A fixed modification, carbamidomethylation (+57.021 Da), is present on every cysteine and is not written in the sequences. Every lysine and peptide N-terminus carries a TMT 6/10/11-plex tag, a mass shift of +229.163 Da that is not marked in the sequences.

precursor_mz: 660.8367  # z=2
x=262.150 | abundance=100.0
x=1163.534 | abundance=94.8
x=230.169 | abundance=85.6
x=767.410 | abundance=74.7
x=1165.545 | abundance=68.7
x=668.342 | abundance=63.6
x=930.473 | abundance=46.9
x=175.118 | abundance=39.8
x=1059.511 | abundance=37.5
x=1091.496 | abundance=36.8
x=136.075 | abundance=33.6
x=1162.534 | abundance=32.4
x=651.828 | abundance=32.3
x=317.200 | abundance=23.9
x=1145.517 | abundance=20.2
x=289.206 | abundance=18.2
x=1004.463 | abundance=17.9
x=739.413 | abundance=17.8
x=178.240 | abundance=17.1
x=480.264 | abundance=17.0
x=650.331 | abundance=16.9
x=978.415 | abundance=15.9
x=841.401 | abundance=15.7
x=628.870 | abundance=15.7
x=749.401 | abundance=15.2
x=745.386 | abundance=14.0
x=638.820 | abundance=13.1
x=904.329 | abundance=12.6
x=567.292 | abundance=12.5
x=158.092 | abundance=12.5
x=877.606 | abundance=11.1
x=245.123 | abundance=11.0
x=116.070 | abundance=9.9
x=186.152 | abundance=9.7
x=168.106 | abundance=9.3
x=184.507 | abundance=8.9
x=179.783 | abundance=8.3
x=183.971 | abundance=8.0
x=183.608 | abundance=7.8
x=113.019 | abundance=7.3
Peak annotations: [(175.118, "y1"), (262.150, "y2"), (841.401, "y7"), (1004.463, "y8"), (317.200, "b1"), (480.264, "b2"), (567.292, "b3"), (668.342, "b4"), (767.410, "b5"), (930.473, "b6"), (1059.511, "b7"), (158.092, "y1-NH3"), (245.123, "y2-NH3"), (650.331, "b4-H2O"), (749.401, "b5-H2O"), (289.206, "a1"), (739.413, "a5"), (651.828, "precursor-H2O^2"), (136.075, "immonium Y"), (230.169, "cleaved tag")]
Possible peptides:
#1 SYSTVYESR (very strong)
Modifications: only the fixed ones
Chemical formula: C55[13C]4H90N13[15N]O20
Theoretical neutral mass: 1319.6560 Da
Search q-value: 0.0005
Source protein: Amino acid transporter (SLC1A5, M3W4L0)
Location: 204-212
Precursor neutral mass: 1319.659 Da

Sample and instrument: The specimen is from Felis catus. Sample conditions: material: kidney cortex. Protein cleavage by trypsin. Spectra were acquired on Orbitrap Fusion Lumos.